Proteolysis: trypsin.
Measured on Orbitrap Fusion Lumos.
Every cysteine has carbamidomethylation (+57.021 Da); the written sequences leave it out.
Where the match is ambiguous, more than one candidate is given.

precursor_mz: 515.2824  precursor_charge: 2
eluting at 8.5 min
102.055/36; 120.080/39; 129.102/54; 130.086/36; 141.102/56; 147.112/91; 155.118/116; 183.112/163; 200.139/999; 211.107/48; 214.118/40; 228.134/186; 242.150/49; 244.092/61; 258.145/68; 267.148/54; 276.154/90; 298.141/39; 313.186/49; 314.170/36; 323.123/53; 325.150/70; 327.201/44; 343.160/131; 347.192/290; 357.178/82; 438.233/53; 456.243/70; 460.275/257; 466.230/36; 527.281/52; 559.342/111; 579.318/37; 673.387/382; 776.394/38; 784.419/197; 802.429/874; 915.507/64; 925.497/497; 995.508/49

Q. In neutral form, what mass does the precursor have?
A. 1028.550 Da, from (m/z − 1.00728) × 2.

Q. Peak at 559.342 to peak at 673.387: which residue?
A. A residue mass of 114.043, that of asparagine (N), matches the observed gap of 114.045.

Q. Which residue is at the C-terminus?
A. K, lysine.

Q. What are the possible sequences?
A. NLENVLAEK (0.99)

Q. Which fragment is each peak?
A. 147.112 [y1], 276.154 [y2], 347.192 [y3], 460.275 [y4], 559.342 [y5], 673.387 [y6], 802.429 [y7], 915.507 [y8], 228.134 [b2], 357.178 [b3], 129.102 [y1-H2O], 130.086 [y1-NH3], 258.145 [y2-H2O], 784.419 [y7-H2O], 211.107 [b2-NH3], 200.139 [a2], 214.118 [int(NV)], 244.092 [int(EN)], 314.170 [int(LAE)], 325.150 [int(ENV-H2O)], 327.201 [int(NVL)], 343.160 [int(ENV)], 456.243 [int(LENV)], 102.055 [imm. E]